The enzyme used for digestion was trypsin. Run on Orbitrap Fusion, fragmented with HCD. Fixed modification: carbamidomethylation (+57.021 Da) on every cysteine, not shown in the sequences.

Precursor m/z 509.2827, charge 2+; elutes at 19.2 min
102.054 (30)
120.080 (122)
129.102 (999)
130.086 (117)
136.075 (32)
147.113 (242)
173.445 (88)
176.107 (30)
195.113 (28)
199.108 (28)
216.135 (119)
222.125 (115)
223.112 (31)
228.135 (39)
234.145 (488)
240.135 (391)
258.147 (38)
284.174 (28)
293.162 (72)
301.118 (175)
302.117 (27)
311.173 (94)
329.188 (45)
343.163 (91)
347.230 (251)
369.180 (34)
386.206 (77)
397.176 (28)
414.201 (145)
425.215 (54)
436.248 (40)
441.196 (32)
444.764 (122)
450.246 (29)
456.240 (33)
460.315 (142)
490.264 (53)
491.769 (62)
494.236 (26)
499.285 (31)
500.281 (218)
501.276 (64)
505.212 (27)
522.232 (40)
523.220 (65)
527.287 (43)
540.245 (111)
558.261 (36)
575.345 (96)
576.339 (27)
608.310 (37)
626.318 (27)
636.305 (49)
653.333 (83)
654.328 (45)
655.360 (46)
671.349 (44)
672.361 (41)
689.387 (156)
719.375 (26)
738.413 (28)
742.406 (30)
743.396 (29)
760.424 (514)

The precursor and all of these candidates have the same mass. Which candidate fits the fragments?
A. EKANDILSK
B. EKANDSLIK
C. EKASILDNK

A, sequence EKANDILSK. Tally of matched b and y ions: 12 for A, 9 for B and 6 for C.

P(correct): 0.99
Fragment assignments: a1 102.05 | y1-H2O 129.10 | y1-NH3 130.09 | y1 147.11 | y2-H2O 216.14 | y2 234.15 | b2-H2O 240.14 | b2 258.15 | int AND 301.12 | b3-H2O 311.17 | b3 329.19 | int NDI 343.16 | y3 347.23 | int ANDI 414.20 | b4-H2O 425.22 | y8-NH3 2+ 436.25 | y8 2+ 444.76 | y4 460.32 | parent-H2O 2+ 500.28 | b5-H2O 540.25 | b5 558.26 | y5 575.35 | b6-H2O 653.33 | b6 671.35 | y6-NH3 672.36 | y6 689.39 | y7-H2O 742.41 | y7-NH3 743.40 | y7 760.42